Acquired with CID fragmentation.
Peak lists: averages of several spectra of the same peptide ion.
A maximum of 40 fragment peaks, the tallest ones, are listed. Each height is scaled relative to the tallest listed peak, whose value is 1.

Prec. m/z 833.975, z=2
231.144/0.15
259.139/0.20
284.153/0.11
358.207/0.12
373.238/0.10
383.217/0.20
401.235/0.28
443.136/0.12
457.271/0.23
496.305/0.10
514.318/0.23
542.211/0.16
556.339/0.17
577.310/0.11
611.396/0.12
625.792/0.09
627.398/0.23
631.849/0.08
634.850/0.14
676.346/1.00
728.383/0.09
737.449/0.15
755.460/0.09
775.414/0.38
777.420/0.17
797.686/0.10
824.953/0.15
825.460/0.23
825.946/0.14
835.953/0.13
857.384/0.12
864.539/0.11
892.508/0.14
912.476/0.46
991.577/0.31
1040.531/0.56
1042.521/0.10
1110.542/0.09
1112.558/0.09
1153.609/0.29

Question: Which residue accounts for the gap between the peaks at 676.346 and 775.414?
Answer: They sit 99.068 apart, and that matches valine (V) (residue mass 99.068).

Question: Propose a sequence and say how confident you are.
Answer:
* LTSVLIQHVPAFWR - almost certain, 99%

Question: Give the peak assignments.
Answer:
  676.35 y5
  1040.53 y8
  912.48 y7
  775.41 y6
  991.58 b9
  1153.61 y9
  401.24 b4
  627.40 b6
  825.46 parent-NH3^2
  514.32 b5
  383.22 b4-H2O
  777.42 y13^2
  737.45 b7-H2O
  824.95 parent-H2O^2
  892.51 b8
  284.15 b3-H2O
  577.31 y9^2
  373.24 a4
  755.46 b7

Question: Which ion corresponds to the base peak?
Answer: m/z 676.346 is y5: the last 5 residues (PAFWR), charge 1+.

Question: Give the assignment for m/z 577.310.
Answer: m/z 577.310: y9^2, the last 9 residues (IQHVPAFWR), charge 2+.

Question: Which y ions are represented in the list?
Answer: y5, y6, y7, y8, y9 and y13.